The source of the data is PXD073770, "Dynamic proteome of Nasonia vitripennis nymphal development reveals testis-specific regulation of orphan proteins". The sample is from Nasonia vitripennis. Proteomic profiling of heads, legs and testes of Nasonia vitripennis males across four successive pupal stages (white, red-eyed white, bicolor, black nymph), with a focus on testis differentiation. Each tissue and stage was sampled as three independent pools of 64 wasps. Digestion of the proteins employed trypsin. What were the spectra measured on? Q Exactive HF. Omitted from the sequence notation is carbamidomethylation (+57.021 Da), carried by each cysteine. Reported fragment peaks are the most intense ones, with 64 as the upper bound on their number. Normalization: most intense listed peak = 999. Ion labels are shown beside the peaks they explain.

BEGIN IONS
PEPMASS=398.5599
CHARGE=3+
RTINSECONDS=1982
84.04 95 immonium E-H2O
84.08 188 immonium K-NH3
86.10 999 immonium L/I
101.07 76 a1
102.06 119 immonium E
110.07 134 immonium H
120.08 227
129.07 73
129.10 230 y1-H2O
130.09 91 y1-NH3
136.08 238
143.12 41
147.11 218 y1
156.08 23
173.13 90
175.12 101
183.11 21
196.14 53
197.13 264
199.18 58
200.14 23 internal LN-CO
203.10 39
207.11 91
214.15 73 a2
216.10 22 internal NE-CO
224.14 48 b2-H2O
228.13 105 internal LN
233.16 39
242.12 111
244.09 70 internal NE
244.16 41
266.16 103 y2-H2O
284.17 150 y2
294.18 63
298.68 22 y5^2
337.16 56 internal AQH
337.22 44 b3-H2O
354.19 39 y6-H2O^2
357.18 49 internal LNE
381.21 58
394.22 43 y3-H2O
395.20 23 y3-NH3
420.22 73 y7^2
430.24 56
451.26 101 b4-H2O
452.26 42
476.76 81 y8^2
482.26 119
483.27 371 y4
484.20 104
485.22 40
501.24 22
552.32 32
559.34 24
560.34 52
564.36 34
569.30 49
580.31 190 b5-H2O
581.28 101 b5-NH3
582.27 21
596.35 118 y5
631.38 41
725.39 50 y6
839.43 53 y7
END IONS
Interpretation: QILNEIAQHK (confident)
Modifications: none; Molecular formula: C52H88N16O16; Monoisotopic mass: 1192.6564 Da; Bonds covered: 7 of 9; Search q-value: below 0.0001; Neutral mass: 1192.658 Da; Order taken from the database: Q1-I2, A7-Q8